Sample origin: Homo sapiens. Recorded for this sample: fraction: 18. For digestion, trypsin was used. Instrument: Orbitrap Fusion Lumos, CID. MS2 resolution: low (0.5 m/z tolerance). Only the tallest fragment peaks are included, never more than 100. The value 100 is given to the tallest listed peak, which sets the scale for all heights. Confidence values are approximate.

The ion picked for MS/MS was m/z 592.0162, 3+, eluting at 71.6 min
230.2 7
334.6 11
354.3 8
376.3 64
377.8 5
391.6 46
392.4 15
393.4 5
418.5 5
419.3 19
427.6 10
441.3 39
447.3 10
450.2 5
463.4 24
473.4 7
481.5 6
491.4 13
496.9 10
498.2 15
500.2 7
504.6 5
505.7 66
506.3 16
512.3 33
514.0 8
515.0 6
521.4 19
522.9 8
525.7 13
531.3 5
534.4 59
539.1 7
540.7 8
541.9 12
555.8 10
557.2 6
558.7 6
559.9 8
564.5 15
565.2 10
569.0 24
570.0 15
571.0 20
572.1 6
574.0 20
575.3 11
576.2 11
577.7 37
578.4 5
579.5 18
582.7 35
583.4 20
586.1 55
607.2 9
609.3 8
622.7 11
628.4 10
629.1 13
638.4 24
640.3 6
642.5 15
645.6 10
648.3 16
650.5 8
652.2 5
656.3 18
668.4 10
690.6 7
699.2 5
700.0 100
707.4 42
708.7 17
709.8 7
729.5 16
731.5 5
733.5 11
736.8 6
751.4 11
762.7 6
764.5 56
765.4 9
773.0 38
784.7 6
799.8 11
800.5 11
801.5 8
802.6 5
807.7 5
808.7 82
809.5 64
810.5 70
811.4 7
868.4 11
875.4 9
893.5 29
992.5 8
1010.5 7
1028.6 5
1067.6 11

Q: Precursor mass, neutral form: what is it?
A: By the relation M = (m/z − 1.00728) × 3, M is 1773.027 Da.

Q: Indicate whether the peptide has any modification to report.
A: Yep: a TMT 6/10/11-plex tag on the N-terminus, a TMT 6/10/11-plex tag on K3 and a TMT 6/10/11-plex tag on K9.

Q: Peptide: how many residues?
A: Residue count: 9.

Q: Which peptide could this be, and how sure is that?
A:
  [+229.1629]-SYK[+229.1629]GELFDK[+229.1629] (prob. 0.99)

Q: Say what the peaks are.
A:
y1: 376.3
b3++: 419.3
y2: 491.4
b5++: 512.3
b6++: 569.0
prec-H2O+++: 586.1
y3: 638.4
b7++: 642.5
y7++: 648.3
b8++: 700.0
y8++: 729.5
y4: 751.4